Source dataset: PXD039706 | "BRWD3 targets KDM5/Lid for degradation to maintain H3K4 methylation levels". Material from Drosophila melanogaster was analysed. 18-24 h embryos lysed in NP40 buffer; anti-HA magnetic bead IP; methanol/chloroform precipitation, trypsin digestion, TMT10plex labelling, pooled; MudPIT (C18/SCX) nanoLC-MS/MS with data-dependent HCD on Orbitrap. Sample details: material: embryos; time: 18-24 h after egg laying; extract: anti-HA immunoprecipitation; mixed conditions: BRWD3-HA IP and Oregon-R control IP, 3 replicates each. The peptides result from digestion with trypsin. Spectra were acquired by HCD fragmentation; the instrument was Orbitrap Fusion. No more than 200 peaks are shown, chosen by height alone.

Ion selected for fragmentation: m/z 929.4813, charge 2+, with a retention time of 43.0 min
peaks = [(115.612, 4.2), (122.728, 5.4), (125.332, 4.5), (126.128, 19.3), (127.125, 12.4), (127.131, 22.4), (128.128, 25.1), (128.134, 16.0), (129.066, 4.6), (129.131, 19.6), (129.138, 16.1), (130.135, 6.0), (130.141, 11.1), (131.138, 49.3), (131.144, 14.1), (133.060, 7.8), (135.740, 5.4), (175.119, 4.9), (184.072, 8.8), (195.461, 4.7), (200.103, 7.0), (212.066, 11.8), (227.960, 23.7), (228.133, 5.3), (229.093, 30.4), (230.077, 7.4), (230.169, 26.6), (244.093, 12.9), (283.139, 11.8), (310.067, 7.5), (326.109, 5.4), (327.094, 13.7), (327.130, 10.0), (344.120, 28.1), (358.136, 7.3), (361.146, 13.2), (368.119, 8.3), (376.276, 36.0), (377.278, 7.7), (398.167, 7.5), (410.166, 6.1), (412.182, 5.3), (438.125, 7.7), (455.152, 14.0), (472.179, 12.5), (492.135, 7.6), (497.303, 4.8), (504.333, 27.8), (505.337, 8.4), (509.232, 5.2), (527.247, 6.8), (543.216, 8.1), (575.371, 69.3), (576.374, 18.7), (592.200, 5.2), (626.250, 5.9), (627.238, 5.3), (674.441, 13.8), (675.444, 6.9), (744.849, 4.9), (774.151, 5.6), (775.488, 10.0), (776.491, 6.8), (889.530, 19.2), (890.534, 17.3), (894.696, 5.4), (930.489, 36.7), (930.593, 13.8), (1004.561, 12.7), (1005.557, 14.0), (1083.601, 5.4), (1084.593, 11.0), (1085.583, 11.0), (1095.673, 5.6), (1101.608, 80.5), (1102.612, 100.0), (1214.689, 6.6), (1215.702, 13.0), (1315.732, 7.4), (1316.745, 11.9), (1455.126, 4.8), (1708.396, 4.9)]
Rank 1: NNDQATLPDNTVAQK[+229.1629]
Assignment confidence: 99%
Competing matches: -
Theoretical neutral mass: 1856.9431 Da; Mass error: +2.7 ppm; Explained intensity: 77%; Bond coverage: 13 of 14; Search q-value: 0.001; Neutral mass: 1856.948 Da; Order taken from the database: none
Peak labels:
tag reporter: 126.128
tag reporter: 127.125
tag reporter: 127.131
tag reporter: 128.128
tag reporter: 128.134
tag reporter: 129.131
tag reporter: 129.138
tag reporter: 130.135
tag reporter: 130.141
tag reporter: 131.138
tag reporter: 131.144
internal QA: 200.103
b2-NH3: 212.066
b2: 229.093
internal ND: 230.077
tag ion: 230.169
internal DQ: 244.093
b3-H2O: 326.109
b3-NH3: 327.094
internal PDN: 327.130
b3: 344.120
internal NDQ: 358.136
y1: 376.276
y1 isotope: 377.278
b4-NH3: 455.152
b4: 472.179
y2: 504.333
y2 isotope: 505.337
internal PDNTV: 527.247
b5: 543.216
y3: 575.371
y3 isotope: 576.374
b6-H2O: 626.250
b6-NH3: 627.238
y4: 674.441
y4 isotope: 675.444
y5: 775.488
y5 isotope: 776.491
y6: 889.530
y6 isotope: 890.534
y7: 1004.561
y7 isotope: 1005.557
y8-H2O: 1083.601
y8-NH3: 1084.593
y8: 1101.608
y8 isotope: 1102.612
y9: 1214.689
y10: 1315.732
y10 isotope: 1316.745